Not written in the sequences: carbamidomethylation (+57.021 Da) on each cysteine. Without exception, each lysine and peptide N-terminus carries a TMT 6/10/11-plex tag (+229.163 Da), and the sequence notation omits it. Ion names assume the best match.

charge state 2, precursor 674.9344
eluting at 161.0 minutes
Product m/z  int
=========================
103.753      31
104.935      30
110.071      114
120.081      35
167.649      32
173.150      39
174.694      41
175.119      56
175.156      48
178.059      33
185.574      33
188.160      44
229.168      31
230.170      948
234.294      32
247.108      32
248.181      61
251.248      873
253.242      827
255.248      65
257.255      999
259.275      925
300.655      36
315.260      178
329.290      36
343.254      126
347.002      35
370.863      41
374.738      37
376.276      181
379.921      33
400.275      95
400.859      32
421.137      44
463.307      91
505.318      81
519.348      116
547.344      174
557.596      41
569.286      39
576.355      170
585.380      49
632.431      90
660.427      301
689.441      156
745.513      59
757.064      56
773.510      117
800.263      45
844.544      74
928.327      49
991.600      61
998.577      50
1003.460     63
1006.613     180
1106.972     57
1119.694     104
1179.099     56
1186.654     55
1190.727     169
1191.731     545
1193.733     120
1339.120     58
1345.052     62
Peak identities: {"y1 +K": 376.276, "y2 +E": 505.318, "y3 +A": 576.355, "y4 +I": 689.441, "y7 +GFL": 1006.613, "b1 +I": 343.254, "b2 +G": 400.275, "b3 +F": 547.344, "b4 +L": 660.427, "b5 +I": 773.510, "b6 +A": 844.544, "a1": 315.260, "a3": 519.348, "a4": 632.431, "a5": 745.513, "immonium F": 120.081, "whole tag": 230.170}
Sequence: IGFLIAEK (99%)
Chemical formula: C59[13C]8H111N11[15N]2O15; Monoisotopic mass: 1347.8532 Da; Explained intensity: 32%; Protein: UNC-45/Cro1/She4 central domain-containing protein (MGAL_10B026981, A0A8B6ECI2); Taxon: Mytilus galloprovincialis; Residues the ladder does not order: none

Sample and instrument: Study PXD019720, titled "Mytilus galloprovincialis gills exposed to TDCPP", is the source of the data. The sample analysed here came from Mytilus galloprovincialis. Cleavage enzyme: trypsin. Acquisition instrument: LTQ Orbitrap Elite.